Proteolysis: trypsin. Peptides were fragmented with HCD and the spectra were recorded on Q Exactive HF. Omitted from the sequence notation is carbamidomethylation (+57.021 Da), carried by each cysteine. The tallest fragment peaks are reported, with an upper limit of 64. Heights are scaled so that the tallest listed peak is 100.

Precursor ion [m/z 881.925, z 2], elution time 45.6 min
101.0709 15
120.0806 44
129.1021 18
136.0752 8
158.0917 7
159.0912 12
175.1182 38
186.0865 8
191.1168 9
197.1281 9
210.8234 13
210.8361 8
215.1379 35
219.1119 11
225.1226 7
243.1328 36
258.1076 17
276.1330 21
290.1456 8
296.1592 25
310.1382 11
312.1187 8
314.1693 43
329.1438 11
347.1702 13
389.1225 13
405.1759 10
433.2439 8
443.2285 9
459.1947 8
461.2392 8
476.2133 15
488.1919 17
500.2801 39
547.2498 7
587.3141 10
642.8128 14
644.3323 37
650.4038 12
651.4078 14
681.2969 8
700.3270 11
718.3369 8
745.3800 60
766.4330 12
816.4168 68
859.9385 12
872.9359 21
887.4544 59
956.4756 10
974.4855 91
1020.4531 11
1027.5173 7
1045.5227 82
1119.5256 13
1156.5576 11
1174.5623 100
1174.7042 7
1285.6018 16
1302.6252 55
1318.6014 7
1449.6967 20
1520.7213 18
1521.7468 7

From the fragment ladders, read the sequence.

The precursor, m/z 881.925 with charge state 2+, has neutral mass 1761.835 Da.

y series | from C-terminus | start H2O + H+ (19.018):
y1 175.1182: +156.1004 = R
y2 290.1456: +115.0274 = D
y4 500.2801: +210.1345 = possibly L/I + P
y5 587.3141: +87.0340 = S
y6 644.3323: +57.0182 = G
y7 745.3800: +101.0477 = T
y8 816.4168: +71.0368 = A
y9 887.4544: +71.0376 = A
y10 974.4855: +87.0311 = S
y11 1045.5227: +71.0372 = A
y12 1174.5623: +129.0396 = E
y13 1302.6252: +128.0629 = Q
y14 1449.6967: +147.0715 = F
y15 1520.7213: +71.0246 = A
MH+ minus the last y ion: 242.12 = possibly E + L/I, or K + N, or N + Q

b series | from N-terminus | start H+ (1.007):
b2 243.1328: +242.1255 = possibly E + L/I, or K + N
b3 314.1693: +71.0365 = A
b4 461.2392: +147.0699 = F
b6 718.3369: +257.0977 = possibly A + W, or C(+57.02) + P, or E + Q
b ion 1119.5256: +401.1887 = an open gap

So far the sequence reads [gap 242.1255]AFQEASAATGS[gap 210.1345]DR, with masses in place of the unread parts.

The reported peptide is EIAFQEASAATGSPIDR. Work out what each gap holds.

EI weighs 242.127, for the gap of 242.1255.
PI weighs 210.137, for the gap of 210.1345.
Total: 1761.853 Da calculated, 1761.835 Da from the precursor.

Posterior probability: 0.90
Assigned peaks:
101.0709: Q immonium
120.0806: F immonium
158.0917: y1-NH3
175.1182: y1
191.1168: int(AF-CO)
215.1379: a2
219.1119: int(AF)
225.1226: b2-H2O
243.1328: b2
258.1076: int(QE)
276.1330: int(FQ)
290.1456: y2
296.1592: b3-H2O
314.1693: b3
329.1438: int(QEA)
347.1702: int(AFQ)
405.1759: int(FQE)
433.2439: a4
443.2285: b4-H2O
461.2392: b4
476.2133: int(AFQE)
500.2801: y4
587.3141: y5
642.8128: y13-H2O++
644.3323: y6
700.3270: b6-H2O
718.3369: b6
745.3800: y7
816.4168: y8
887.4544: y9
956.4756: y10-H2O
974.4855: y10
1027.5173: y11-H2O
1045.5227: y11
1119.5256: b11
1156.5576: y12-H2O
1174.5623: y12
1285.6018: y13-NH3
1302.6252: y13
1449.6967: y14
1520.7213: y15